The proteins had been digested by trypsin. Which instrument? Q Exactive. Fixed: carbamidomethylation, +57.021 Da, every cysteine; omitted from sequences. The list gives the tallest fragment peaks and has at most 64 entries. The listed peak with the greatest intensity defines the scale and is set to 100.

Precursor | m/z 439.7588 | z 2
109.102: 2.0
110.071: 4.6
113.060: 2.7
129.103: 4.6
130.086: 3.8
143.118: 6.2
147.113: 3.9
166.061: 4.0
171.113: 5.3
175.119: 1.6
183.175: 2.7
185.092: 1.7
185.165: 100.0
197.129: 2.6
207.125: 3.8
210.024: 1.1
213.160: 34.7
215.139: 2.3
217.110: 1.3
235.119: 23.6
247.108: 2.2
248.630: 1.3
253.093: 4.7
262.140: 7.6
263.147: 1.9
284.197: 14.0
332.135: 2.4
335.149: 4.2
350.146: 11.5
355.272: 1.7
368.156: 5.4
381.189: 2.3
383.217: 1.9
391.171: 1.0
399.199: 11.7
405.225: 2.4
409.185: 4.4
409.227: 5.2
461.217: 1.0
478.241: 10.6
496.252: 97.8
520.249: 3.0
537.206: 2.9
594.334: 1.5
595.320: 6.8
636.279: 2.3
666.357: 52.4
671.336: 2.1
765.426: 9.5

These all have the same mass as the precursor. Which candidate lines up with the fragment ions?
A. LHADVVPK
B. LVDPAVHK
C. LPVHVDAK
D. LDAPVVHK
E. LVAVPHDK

LVAVPHDK, choice E. How many b and y ions match? 3 for A, 5 for B, 3 for C, 3 for D and 11 for E.

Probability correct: 99%
Marked peaks: 110.071 [immonium H], 129.103 [y1-H2O], 130.086 [y1-NH3], 143.118 [int VA-CO], 147.113 [y1], 171.113 [int VA], 185.165 [a2], 197.129 [int VP], 207.125 [int PH-CO], 213.160 [b2], 235.119 [int PH], 248.630 [y4^2+], 253.093 [int HD], 262.140 [y2], 284.197 [b3], 350.146 [int PHD], 381.189 [y3-H2O], 383.217 [y7^2+], 399.199 [y3], 405.225 [int AVPH], 478.241 [y4-H2O], 496.252 [y4], 595.320 [y5], 666.357 [y6], 765.426 [y7]